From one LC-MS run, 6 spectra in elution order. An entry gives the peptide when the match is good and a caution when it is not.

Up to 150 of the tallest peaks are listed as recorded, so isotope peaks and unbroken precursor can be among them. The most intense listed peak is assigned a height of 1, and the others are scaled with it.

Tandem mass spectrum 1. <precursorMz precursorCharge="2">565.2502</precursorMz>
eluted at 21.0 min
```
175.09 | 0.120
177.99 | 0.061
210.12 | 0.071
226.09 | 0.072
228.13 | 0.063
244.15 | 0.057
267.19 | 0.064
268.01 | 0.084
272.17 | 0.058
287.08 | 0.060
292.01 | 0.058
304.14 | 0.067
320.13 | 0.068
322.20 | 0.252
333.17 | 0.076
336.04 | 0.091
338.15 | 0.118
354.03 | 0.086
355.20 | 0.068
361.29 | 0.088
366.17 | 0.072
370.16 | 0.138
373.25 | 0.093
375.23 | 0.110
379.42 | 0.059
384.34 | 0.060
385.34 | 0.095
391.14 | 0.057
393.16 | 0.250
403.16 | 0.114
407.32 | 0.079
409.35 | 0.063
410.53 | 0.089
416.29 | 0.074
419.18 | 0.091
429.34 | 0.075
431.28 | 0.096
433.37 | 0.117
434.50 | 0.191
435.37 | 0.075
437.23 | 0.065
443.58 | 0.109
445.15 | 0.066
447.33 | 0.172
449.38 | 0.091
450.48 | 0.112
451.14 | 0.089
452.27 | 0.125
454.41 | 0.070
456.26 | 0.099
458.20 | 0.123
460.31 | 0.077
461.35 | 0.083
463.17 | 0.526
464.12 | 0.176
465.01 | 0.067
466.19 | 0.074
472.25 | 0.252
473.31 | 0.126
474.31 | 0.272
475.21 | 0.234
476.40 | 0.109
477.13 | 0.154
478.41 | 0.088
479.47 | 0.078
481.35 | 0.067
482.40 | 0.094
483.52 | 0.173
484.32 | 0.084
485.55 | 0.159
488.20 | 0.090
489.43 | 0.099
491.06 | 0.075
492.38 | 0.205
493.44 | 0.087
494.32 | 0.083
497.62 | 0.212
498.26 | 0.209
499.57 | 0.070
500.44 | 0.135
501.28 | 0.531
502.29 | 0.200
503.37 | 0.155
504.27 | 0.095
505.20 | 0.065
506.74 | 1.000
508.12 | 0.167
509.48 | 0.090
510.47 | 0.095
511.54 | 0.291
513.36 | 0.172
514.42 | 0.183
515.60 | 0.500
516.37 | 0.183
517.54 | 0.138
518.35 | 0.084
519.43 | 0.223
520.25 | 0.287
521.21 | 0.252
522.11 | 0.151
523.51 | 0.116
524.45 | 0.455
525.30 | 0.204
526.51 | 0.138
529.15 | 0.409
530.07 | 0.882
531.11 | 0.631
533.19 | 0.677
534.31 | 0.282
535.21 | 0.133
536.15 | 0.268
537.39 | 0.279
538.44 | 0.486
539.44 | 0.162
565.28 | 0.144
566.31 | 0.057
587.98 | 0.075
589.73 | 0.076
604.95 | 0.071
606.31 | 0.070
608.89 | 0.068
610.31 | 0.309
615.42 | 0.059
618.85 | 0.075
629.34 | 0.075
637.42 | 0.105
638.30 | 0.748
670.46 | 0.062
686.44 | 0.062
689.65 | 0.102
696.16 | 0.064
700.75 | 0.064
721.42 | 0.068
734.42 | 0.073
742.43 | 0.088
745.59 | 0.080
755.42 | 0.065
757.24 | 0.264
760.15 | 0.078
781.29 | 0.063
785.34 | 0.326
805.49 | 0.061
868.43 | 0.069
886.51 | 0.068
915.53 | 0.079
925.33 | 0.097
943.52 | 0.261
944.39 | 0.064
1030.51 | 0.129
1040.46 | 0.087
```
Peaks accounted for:
  638.30 y5
  515.60 y9^2
  785.34 y6
  474.31 b5-H2O
  943.52 y8
  1030.51 y9
  175.09 y1
  361.29 y3
  226.09 b3-H2O
  868.43 y7-H2O
  886.51 y7
  944.39 y8 iso1
  244.15 b3
Sequence: VSGTM(+15.99)YNT(+27.99)GR - 0.70; VSGT(+27.99)M(+15.99)YNTGR - 0.10
Too few site-determining ions to place the modification firmly.
Neutral mass: 1128.486 Da

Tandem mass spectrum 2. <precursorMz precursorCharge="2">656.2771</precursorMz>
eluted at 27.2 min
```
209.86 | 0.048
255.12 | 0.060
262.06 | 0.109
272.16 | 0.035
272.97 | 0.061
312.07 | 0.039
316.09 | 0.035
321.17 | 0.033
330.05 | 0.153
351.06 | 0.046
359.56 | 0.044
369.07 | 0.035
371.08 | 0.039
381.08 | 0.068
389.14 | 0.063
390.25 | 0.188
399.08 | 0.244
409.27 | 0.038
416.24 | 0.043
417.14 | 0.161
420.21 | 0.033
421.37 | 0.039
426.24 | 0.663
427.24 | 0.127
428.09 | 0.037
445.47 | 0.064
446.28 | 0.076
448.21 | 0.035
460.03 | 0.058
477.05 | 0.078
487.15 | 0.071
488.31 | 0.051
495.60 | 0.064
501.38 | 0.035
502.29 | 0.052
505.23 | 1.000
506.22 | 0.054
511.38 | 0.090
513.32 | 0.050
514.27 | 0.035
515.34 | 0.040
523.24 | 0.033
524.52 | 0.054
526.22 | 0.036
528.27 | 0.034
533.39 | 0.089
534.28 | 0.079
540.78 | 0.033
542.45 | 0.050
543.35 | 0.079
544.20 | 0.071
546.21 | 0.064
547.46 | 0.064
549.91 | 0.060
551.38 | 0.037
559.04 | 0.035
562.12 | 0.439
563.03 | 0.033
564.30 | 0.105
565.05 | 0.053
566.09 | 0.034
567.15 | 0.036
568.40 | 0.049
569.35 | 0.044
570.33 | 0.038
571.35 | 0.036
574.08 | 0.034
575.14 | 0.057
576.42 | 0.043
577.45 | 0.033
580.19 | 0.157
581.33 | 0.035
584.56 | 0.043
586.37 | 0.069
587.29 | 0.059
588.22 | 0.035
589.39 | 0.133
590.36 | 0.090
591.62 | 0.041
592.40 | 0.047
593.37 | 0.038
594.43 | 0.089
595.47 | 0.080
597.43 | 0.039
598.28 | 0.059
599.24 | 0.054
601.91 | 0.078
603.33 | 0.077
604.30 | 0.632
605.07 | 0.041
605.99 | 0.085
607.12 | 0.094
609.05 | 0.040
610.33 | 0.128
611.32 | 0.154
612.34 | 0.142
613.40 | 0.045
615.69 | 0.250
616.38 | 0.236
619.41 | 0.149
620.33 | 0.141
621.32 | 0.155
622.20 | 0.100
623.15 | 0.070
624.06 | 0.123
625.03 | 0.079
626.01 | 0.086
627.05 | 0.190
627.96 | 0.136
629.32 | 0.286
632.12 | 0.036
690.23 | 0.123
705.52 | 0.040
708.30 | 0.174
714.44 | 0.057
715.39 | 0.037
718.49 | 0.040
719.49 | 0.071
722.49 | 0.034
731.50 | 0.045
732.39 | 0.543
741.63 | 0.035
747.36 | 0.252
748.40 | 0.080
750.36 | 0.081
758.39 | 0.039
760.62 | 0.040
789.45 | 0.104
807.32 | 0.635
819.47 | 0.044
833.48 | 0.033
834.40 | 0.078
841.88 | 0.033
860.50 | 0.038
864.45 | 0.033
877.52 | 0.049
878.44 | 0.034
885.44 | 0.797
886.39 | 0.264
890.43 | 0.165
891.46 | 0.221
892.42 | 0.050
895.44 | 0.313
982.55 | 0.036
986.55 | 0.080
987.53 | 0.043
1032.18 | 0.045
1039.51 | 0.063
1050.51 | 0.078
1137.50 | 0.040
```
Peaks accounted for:
  505.23 y4
  807.32 b7
  604.30 y5
  732.39 y6
  562.12 b5-H2O
  895.44 y7
  399.08 b4-H2O
  390.25 y3
  708.30 b6
  417.14 b4
  580.19 b5
  330.05 b3
  690.23 b6-H2O
  262.06 y2
  389.14 a4
  1039.51 y9
  255.12 b2-H2O
  506.22 y4 iso1
  1137.50 b10
  312.07 b3-H2O
  982.55 y8
  581.33 b5 iso1
  563.03 b5-H2O iso1
Sequence: (+27.99)-DEGSYQVDQSR - 0.90
Backbone bonds with an ion: 9 of 10; Neutral mass: 1310.540 Da; Order taken from the database: D1-E2

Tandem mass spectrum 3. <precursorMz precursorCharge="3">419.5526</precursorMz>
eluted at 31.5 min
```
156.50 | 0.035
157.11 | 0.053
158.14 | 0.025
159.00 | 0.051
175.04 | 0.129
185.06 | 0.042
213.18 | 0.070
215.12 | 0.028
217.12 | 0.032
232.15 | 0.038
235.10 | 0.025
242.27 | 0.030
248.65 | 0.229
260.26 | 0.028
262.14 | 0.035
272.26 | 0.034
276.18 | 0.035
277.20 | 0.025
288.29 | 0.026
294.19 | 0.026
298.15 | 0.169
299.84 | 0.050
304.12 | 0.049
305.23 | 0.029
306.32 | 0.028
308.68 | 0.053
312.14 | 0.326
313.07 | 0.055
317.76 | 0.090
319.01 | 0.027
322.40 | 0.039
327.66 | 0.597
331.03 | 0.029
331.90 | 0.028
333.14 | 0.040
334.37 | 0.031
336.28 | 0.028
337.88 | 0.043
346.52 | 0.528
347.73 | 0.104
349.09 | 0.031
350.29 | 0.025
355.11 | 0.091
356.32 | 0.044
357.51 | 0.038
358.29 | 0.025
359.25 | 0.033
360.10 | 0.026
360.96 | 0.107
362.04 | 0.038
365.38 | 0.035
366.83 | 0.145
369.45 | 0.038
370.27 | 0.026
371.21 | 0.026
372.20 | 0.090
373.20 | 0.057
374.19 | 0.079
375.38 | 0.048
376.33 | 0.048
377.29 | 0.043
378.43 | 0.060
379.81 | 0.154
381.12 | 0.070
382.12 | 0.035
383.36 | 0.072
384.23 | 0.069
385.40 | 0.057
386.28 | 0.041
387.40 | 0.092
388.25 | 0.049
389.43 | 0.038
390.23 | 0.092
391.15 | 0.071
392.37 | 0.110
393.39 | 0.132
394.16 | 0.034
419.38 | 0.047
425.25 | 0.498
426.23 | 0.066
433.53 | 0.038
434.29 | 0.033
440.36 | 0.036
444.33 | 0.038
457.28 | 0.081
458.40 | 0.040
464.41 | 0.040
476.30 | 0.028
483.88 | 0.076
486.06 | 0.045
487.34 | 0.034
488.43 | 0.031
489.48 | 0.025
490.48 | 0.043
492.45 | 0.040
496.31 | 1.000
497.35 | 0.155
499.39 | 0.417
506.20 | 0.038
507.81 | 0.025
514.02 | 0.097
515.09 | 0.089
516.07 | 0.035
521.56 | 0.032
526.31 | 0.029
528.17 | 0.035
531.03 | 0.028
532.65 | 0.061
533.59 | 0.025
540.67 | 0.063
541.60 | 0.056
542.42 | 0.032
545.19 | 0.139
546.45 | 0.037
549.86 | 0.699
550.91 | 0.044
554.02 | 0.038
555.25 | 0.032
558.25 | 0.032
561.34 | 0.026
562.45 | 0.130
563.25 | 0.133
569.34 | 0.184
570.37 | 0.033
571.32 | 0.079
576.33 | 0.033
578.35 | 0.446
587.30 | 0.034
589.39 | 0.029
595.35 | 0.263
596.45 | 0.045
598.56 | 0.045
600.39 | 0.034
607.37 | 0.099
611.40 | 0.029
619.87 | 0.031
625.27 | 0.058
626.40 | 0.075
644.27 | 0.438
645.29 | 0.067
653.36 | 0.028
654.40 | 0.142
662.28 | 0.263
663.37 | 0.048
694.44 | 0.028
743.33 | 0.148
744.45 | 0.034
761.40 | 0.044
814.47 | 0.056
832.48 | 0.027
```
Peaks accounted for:
  496.31 y4
  549.86 y9^2
  425.25 y3
  578.35 y10^2
  644.27 b6-H2O
  499.39 y8^2
  312.14 y2
  662.28 b6
  595.35 y5
  248.65 y4^2
  569.34 y10-H2O^2
  298.15 y5^2
  497.35 y4 iso1
  743.33 b7-H2O
  545.19 b5-H2O
  563.25 b5
  175.04 y1
  372.20 b7-H2O^2
  645.29 b6-H2O iso1
  426.23 y3 iso1
  663.37 b6 iso1
  596.45 y5 iso1
  761.40 b7
  744.45 b7-H2O iso1
  694.44 y6
  832.48 b8
Sequence: TGTC(+71.04)EVVALHR - 0.75
Neutral mass: 1255.636 Da

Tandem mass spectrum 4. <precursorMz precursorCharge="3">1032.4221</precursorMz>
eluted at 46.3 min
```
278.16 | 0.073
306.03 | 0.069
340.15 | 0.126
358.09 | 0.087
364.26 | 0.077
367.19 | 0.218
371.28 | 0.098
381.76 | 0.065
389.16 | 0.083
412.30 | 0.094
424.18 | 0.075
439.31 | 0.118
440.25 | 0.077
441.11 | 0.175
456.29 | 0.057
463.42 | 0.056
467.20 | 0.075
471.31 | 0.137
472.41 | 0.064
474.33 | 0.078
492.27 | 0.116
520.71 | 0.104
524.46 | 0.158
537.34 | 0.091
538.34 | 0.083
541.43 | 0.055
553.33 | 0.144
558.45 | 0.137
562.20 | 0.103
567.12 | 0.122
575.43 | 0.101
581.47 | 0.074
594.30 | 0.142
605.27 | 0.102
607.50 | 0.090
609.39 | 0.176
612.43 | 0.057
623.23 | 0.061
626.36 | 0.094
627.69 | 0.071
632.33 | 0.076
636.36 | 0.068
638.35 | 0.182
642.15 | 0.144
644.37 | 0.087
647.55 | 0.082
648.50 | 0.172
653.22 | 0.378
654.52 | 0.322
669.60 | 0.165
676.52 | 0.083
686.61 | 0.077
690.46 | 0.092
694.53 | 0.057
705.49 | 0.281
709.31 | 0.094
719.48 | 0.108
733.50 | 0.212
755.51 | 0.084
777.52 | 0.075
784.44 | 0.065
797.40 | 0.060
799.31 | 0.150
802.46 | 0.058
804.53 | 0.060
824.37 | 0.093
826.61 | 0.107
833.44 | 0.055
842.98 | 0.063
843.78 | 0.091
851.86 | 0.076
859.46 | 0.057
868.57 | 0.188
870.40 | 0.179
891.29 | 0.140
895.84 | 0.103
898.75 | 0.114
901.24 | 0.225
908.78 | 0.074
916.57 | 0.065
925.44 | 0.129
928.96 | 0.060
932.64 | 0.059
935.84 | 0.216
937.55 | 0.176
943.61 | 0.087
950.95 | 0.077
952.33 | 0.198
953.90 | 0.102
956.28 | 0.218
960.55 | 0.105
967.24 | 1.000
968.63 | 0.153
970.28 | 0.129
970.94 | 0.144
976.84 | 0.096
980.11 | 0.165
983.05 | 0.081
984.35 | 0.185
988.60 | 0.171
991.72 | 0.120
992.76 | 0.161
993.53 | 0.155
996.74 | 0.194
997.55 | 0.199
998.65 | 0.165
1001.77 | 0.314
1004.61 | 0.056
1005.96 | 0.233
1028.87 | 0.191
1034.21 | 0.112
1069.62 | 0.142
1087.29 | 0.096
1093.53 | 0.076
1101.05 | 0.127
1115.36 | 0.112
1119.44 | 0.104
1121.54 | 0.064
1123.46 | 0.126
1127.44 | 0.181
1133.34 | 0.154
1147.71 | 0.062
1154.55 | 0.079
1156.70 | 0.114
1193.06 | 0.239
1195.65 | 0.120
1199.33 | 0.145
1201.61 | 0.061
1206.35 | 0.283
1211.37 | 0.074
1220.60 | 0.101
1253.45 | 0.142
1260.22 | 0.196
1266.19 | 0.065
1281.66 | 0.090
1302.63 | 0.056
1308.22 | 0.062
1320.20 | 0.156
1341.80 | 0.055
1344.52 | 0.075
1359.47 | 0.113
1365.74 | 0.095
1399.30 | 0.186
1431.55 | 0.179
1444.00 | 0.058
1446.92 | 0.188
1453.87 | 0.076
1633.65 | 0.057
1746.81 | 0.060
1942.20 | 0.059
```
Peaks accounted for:
  1005.96 y18^2
  1028.87 b18^2
  1199.33 b10
  891.29 y16^2
  492.27 y4
  412.30 y7^2
  474.33 y4-H2O
  777.52 y14^2
Sequence: ENDQEHDESDNEVLGKSEESDTDTSER via the M+1 peak - 0.20; HLGSEDDETN(+0.98)DEESSTEIPQFSSC(+57.02)SHR via the M+1 peak - 0.10
Neutral mass: 3094.244 Da (M+1 peak)

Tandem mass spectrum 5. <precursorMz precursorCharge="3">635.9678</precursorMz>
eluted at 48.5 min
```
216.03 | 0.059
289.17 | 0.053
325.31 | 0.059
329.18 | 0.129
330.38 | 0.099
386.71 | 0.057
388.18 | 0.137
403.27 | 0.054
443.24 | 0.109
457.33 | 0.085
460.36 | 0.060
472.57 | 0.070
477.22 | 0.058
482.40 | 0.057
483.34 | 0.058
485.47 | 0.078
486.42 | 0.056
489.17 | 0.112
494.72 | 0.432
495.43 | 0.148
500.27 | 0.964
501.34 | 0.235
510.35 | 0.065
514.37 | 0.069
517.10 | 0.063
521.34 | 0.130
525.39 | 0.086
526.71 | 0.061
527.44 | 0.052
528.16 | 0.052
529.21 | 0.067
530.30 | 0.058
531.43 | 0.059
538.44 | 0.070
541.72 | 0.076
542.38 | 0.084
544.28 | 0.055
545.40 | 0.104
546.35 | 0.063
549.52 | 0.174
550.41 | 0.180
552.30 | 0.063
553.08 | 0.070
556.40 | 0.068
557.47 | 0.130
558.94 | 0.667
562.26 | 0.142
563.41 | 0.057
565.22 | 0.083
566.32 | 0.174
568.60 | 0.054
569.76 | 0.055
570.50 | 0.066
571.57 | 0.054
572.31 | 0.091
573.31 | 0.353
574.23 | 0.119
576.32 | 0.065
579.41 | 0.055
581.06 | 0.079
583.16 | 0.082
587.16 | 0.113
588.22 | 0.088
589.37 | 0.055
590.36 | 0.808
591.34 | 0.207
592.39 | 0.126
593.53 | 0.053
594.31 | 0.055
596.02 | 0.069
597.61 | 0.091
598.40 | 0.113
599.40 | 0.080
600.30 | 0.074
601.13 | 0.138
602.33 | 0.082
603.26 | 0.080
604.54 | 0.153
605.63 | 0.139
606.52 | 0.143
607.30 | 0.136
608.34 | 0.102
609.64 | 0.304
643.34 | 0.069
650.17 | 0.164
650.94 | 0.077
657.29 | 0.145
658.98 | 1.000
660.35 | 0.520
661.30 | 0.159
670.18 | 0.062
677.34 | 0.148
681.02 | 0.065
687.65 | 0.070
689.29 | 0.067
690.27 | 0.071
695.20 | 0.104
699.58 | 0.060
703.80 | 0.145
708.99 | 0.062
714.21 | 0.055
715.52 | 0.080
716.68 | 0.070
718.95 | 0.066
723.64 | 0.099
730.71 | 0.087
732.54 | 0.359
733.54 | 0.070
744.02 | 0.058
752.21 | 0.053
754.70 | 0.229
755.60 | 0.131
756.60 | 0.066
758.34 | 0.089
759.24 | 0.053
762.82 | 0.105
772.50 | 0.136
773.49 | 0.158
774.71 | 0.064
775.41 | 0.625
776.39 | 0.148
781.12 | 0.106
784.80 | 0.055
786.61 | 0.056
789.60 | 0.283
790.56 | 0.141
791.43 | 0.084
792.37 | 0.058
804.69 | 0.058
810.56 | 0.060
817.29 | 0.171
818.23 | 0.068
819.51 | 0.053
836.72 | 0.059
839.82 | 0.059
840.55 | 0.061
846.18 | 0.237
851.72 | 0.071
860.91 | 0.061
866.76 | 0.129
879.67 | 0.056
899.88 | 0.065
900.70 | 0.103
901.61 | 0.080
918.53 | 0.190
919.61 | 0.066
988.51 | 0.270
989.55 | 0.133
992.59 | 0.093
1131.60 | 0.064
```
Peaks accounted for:
  658.98 y11^2
  500.27 y4
  590.36 b5
  558.94 y9^2
  775.41 y6
  660.35 y5
  494.72 y8^2
  732.54 y12^2
  573.31 b5-NH3
  789.60 y13^2
  988.51 y8
  846.18 y14^2
  501.34 y4 iso1
  591.34 b5 iso1
  918.53 b8
  566.32 b10^2
  661.30 y5 iso1
  773.49 b7-NH3
  776.39 y6 iso1
  677.34 b6
  703.80 b12^2
  388.18 y6^2
  772.50 b7-H2O
  989.55 y8 iso1
  557.47 b10-H2O^2
  329.18 b3
  574.23 b5-NH3 iso1
  443.24 b4
  572.31 b5-H2O
  758.34 y6-NH3
  643.34 y5-NH3
  919.61 b8 iso1
  1131.60 b10
  403.27 y3
  759.24 y6-NH3 iso1
  289.17 y2
Sequence: TNINFSLQGK(+27.99)DC(+57.02)PNNR - 0.90
Backbone bonds with an ion: 12 of 15; Neutral mass: 1904.882 Da; Order taken from the database: T1-N2, G9-K10, N15-R16

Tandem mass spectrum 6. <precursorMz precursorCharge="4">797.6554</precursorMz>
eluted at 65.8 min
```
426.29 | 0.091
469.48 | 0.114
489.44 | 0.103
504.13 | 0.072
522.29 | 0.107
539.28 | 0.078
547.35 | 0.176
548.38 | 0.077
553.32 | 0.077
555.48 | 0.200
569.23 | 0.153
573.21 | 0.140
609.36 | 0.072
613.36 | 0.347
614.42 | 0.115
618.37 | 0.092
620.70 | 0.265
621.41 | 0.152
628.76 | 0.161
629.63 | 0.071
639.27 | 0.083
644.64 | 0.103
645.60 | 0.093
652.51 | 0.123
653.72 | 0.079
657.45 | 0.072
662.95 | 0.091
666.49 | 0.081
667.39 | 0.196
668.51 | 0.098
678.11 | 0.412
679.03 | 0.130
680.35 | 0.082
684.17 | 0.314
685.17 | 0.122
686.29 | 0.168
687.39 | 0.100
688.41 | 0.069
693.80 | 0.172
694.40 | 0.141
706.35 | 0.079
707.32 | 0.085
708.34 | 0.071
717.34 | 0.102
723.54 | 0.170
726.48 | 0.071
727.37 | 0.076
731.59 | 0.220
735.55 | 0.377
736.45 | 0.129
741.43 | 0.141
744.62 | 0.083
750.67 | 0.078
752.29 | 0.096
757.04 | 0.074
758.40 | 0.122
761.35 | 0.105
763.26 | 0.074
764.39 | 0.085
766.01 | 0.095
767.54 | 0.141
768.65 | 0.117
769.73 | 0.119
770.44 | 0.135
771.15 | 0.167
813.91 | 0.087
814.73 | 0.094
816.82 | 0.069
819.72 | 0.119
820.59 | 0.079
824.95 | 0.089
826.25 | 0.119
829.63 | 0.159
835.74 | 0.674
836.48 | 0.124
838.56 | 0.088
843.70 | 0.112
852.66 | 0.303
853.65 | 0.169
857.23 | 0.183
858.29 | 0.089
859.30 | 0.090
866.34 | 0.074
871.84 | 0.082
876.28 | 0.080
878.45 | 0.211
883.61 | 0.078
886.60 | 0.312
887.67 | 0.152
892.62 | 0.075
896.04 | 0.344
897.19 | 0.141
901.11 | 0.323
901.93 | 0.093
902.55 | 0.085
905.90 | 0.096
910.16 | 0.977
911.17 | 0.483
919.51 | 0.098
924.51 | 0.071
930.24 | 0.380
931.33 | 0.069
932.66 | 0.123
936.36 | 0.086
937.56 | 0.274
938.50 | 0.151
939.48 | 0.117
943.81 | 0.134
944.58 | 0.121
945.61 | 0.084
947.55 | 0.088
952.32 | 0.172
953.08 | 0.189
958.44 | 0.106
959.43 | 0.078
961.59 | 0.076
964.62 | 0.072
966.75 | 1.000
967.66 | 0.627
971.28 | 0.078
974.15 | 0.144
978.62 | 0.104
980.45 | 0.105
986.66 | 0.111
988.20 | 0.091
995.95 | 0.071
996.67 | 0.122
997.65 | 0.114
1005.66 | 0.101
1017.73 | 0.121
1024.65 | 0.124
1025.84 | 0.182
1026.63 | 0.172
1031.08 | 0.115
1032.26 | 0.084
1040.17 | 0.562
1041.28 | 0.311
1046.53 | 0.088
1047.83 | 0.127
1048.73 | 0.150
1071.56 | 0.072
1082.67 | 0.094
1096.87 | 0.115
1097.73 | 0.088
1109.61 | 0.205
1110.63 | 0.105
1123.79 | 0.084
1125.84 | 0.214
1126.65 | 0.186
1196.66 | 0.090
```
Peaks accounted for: nothing assigned
Sequence: unknown
Neutral mass: 3186.592 Da

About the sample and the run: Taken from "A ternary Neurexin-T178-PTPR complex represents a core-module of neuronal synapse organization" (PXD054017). The study covers Mus musculus and Rattus norvegicus. Multi-epitope affinity purifications with many antibodies against synaptic proteins, using solubilized mouse brain membranes, were analysed by label-free MS to map trans-synaptic protein networks; IgG and target-knockout APs serve as negative controls. Knockdown of the tetraspanin T178B in cultured neurons tested its role in the Neurexin-T178-PTPR core module. Sample details: material: brain membrane fraction; treatment: affinity purification with anti-NRX1-3; method: Orbitrap Elite, CID top10. Enzymatic digestion was performed using trypsin. Fragmented using CID. Fragment m/z values are accurate only to about 0.5.